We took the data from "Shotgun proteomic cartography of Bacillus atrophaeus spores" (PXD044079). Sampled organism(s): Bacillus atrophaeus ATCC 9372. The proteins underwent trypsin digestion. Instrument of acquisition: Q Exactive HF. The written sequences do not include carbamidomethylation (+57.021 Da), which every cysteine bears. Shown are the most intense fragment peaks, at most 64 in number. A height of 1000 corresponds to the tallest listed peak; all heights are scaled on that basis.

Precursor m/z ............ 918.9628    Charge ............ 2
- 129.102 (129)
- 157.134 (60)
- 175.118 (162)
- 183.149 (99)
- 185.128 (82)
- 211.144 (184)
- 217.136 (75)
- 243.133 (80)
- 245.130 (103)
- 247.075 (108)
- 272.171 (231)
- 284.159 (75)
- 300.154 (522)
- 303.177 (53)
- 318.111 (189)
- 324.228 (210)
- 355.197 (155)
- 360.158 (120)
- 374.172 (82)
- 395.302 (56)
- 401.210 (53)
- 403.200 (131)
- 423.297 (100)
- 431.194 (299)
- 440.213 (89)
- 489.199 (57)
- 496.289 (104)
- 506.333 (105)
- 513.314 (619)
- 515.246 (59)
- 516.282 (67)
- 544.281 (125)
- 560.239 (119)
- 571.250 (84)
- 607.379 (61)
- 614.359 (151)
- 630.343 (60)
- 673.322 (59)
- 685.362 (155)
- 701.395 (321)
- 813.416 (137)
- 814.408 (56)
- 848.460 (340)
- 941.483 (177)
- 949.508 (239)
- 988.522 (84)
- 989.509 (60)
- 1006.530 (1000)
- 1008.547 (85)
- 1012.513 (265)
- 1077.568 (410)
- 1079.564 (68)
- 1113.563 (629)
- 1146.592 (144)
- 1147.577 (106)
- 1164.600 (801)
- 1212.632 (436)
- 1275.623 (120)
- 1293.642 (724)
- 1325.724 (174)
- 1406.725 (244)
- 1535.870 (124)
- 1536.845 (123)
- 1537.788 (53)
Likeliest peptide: IADMLESAGTFSTPLQR (99%)
Modifications: none
Precursor mass error: +1.3 ppm
Matched intensity: 67%
From protein: P-type calcium transport ATPase (BATR1942_05620, A0ABN3ZBE9)
Residues: 220-236
Precursor neutral mass: 1835.911 Da
Peak assignments: 157.134: a2, 175.118: y1, 183.149: PL-CO internal, 185.128: b2, 211.144: PL internal, 217.136: ML-CO internal, 243.133: LE internal, 245.130: ML internal, 247.075: DM internal, 300.154: b3, 303.177: y2, 318.111: ADM internal, 360.158: DML internal, 374.172: MLE internal, 403.200: a4, 431.194: b4, 489.199: DMLE internal, 496.289: y4-NH3, 513.314: y4, 516.282: a5, 544.281: b5, 614.359: y5, 673.322: b6, 701.395: y6, 848.460: y7, 949.508: y8, 988.522: y9-H2O, 989.509: y9-NH3, 1006.530: y9, 1077.568: y10, 1146.592: y11-H2O, 1147.577: y11-NH3, 1164.600: y11, 1275.623: y12-H2O, 1293.642: y12, 1406.725: y13
Probably mixed in: TSLPLLVTAQQGLNEPR, 2+, precursor 919.01. Ions: 272.171: y2, 685.362: y6, 813.416: y7, 941.483: y8, 1012.513: y9, 1113.563: y10, 1212.632: y11